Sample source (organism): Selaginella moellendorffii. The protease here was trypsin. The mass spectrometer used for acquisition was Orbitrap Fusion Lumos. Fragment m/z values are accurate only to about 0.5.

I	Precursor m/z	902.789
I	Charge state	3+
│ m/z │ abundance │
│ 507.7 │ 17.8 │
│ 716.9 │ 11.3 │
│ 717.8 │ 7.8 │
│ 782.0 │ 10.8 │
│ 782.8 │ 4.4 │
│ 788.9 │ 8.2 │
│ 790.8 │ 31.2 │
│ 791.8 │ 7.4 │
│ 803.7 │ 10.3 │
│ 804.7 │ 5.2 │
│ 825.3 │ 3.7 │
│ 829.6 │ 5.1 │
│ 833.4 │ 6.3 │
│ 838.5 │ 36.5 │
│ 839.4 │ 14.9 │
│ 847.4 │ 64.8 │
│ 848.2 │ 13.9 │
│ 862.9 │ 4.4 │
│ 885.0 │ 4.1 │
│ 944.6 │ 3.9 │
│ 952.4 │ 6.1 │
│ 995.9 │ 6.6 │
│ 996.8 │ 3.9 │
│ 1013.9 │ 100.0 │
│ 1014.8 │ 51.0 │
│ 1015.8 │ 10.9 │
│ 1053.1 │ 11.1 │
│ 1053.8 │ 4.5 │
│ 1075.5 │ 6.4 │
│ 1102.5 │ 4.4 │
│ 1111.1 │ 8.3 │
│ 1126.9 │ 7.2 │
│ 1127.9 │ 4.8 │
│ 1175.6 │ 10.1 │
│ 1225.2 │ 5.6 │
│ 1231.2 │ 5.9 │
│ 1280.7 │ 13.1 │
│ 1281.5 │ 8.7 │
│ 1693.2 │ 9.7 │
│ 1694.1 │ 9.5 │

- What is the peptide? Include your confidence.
  * GTVVEADFYHANQFLPLSDDQIVK (prob. 99%)

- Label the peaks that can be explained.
  b14++ 790.8 | b23++ 1280.7 | b13++ 716.9 | b19++ 1053.1 | b15+ 1693.2 | b15+ 13C 1694.1 | b18++ 995.9 | b17++ 952.4 | b22++ 1231.2 | y21++ 1225.2 | y16++ 944.6

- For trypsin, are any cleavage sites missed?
  No site was missed.

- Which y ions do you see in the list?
  y16 and y21.

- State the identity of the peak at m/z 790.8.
  Assignment for m/z 790.8: b14++, i.e. the first 14 residues (GTVVEADFYHANQF), charge 2+.